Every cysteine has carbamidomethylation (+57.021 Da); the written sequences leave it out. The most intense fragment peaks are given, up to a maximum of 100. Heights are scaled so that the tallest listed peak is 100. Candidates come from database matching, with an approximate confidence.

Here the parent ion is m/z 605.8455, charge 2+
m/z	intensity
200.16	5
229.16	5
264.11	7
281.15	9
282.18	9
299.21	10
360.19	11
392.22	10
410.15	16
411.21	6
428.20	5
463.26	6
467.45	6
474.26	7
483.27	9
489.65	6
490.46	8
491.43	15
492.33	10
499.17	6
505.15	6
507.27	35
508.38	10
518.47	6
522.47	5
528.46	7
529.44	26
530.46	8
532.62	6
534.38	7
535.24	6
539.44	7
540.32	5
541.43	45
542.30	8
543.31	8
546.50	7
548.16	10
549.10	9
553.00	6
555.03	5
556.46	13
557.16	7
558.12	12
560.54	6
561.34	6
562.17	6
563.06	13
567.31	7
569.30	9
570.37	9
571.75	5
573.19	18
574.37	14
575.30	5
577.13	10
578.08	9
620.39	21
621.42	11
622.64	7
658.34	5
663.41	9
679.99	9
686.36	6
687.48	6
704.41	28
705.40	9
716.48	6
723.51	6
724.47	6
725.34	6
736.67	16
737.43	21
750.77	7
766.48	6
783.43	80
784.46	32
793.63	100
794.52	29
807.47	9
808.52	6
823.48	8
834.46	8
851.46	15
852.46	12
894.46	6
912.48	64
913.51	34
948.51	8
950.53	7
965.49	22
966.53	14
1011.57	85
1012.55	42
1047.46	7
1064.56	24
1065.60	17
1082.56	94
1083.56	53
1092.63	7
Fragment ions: 200.16 -> b2; 229.16 -> y2-NH3; 281.15 -> b3-H2O; 299.21 -> b3; 360.19 -> y3; 392.22 -> y6++; 410.15 -> b4-H2O; 428.20 -> b4; 483.27 -> b8++; 507.27 -> y4; 508.38 -> y4 isotope; 573.19 -> b5-H2O; 620.39 -> y5; 621.42 -> y5 isotope; 686.36 -> b6-H2O; 704.41 -> b6; 705.40 -> b6 isotope; 766.48 -> y6-NH3; 783.43 -> y6; 784.46 -> y6 isotope; 823.48 -> a7; 834.46 -> b7-NH3; 851.46 -> b7; 894.46 -> y7-H2O; 912.48 -> y7; 913.51 -> y7 isotope; 948.51 -> b8-NH3; 965.49 -> b8; 966.53 -> b8 isotope; 1011.57 -> y8; 1012.55 -> y8 isotope; 1047.46 -> b9-NH3; 1064.56 -> b9; 1082.56 -> y9; 1083.56 -> y9 isotope
Assignment: KAVEYIFNVK [almost certain]
Mods: none
Molecular formula: C58H91N13O15
Share of listed intensity explained: 54%
Cleavages seen: 9 of 9
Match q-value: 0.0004
Protein match: Large ribosomal subunit protein uL23 (rplW, Q601L3)
Organism: Mesomycoplasma hyopneumoniae

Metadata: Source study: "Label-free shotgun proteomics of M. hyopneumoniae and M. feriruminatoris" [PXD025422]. Organisms in this study: Mesomycoplasma hyopneumoniae 232 and Mycoplasma feriruminatoris. Conditions of this sample: strain: 232; material: cells; medium: Hayflick medium without glucose with 0.5% sodium pyruvate; time: 48 h growth. For digestion, trypsin was used. Mass spectrometer LTQ Orbitrap Velos, fragmentation CID. MS2 resolution: low (0.5 m/z tolerance).